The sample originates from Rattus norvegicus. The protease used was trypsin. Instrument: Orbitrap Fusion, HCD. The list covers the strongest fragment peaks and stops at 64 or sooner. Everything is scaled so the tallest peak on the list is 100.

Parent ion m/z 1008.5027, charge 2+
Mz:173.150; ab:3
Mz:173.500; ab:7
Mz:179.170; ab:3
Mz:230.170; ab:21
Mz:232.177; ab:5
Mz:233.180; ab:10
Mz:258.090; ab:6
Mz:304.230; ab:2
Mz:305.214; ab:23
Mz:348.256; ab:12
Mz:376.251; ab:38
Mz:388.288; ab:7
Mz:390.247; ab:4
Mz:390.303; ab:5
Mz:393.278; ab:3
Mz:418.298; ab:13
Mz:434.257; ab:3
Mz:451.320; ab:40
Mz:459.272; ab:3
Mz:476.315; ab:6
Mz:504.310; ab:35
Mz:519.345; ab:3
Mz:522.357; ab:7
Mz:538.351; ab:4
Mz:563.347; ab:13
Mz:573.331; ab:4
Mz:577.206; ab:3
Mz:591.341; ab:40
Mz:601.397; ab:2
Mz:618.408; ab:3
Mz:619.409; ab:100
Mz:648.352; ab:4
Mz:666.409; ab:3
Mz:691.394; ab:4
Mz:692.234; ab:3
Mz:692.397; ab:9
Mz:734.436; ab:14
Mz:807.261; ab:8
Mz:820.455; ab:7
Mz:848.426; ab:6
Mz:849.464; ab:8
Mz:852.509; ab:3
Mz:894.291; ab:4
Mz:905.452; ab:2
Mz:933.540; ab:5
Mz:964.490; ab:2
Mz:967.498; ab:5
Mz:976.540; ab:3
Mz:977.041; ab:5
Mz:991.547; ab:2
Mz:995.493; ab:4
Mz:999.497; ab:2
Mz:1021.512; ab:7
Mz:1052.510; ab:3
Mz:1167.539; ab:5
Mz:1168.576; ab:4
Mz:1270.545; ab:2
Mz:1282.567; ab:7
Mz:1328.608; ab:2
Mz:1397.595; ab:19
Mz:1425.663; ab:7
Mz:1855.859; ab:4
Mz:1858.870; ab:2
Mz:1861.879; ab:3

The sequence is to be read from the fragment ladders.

Since the precursor at m/z 1008.5027 has charge 2+, its neutral mass is 2014.991 Da.

Start at 19.018 (water plus a proton) and follow the y series from the C-terminus:
y1 451.320: +432.302 = K(+304.21)
y2 522.357: +71.037 = A
y3 619.409: +97.052 = P
y4 734.436: +115.027 = D
y5 849.464: +115.028 = D
y6 964.490: +115.026 = D
y7 1021.512: +57.022 = G
y8 1168.576: +147.064 = F
y9 1328.608: +160.032 = C(+57.02)
y10 1425.663: +97.055 = P
Spacing between the final y ion and MH+: 590.34 = residues left unassigned

b series, read from the N-terminus, beginning at a proton (1.007):
b1 376.251: +375.244 = A with the terminal +304.21
b2 504.310: +128.059 = Q
b3 591.341: +87.031 = S
b5 848.426: +257.085 = a mass that would fit C(+57.02) + P, or E + Q
b6 995.493: +147.067 = F
b7 1052.510: +57.017 = G
b8 1167.539: +115.029 = D
b9 1282.567: +115.028 = D
b10 1397.595: +115.028 = D
What is left from the last b ion to MH+ less water: 600.39 = residues left unassigned

The match is (+304.21)-AQSPC(+57.02)FGDDDPAK(+304.21) (calculated mass 2014.992 Da).

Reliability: 99%
Peak identities:
619.409: y3
451.320: y1
591.341: b3
376.251: b1
504.310: b2
305.214: whole tag
1397.595: b10
734.436: y4
563.347: a3
348.256: a1
849.464: y5
1282.567: b9
1425.663: y10
522.357: y2
1021.512: y7
848.426: b5
258.090: PC(+57.02) internal
476.315: a2
967.498: a6
1167.539: b8
995.493: b6
573.331: b3-H2O
1168.576: y8
577.206: PC(+57.02)FGD internal
692.234: PC(+57.02)FGDD internal
1052.510: b7
999.497: precursor-H2O^2
1328.608: y9
964.490: y6
601.397: y3-H2O
Probable second peptide in the scan: (+304.21)-EVDEQM(+15.99)LSVQSK(+304.21), 2+, precursor 1009.04. Ions: y2 538.351, b3 648.352, y3 666.409, y5 852.509, b5 905.452